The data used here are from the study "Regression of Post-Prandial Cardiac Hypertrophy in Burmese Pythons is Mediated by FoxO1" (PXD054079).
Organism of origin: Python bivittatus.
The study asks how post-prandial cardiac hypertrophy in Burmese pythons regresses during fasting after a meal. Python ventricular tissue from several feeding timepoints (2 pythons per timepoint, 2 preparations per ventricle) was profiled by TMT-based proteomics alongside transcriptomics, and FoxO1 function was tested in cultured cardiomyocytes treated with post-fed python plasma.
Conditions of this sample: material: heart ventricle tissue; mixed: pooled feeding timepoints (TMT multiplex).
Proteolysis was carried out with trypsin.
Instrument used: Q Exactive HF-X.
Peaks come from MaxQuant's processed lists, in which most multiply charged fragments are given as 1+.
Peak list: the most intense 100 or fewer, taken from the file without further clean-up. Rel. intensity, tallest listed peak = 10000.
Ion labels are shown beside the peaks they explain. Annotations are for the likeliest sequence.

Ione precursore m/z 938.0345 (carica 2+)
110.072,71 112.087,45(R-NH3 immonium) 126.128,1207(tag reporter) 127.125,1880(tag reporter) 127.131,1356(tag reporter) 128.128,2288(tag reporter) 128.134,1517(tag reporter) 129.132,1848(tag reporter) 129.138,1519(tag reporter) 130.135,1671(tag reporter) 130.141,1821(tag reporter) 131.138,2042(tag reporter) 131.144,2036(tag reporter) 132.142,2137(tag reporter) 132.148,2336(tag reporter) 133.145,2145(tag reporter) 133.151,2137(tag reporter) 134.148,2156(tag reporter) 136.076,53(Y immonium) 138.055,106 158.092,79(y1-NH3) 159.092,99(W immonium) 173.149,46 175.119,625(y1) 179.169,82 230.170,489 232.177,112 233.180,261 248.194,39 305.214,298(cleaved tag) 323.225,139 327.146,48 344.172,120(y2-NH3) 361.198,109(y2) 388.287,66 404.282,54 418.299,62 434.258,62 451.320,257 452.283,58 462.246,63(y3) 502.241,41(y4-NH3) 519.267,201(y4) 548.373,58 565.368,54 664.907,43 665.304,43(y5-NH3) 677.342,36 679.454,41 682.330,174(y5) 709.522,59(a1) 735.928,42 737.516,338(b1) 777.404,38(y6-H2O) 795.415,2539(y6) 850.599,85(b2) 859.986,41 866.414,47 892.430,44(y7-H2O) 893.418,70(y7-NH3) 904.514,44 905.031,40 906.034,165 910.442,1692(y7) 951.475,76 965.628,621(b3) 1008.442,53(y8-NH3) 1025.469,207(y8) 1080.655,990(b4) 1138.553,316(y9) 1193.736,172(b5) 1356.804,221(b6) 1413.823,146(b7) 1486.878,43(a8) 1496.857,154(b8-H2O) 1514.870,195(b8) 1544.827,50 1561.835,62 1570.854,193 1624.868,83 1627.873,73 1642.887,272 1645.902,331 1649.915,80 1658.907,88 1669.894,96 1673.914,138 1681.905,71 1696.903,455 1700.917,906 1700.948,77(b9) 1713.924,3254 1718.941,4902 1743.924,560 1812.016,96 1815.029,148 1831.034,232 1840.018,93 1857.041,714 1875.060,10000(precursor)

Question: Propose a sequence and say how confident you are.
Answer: (tmtpro)-K(tmtpro)LDDLYGTWR - 99%

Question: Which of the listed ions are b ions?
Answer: b1, b2, b3, b4, b5, b6, b7, b8 and b9.

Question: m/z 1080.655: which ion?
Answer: The ion b4 accounts for m/z 1080.655: the first 4 residues (KLDD), charge 1+.

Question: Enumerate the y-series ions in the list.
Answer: y1, y2, y3, y4, y5, y6, y7, y8 and y9.

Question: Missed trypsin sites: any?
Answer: Missed after K1; count 1.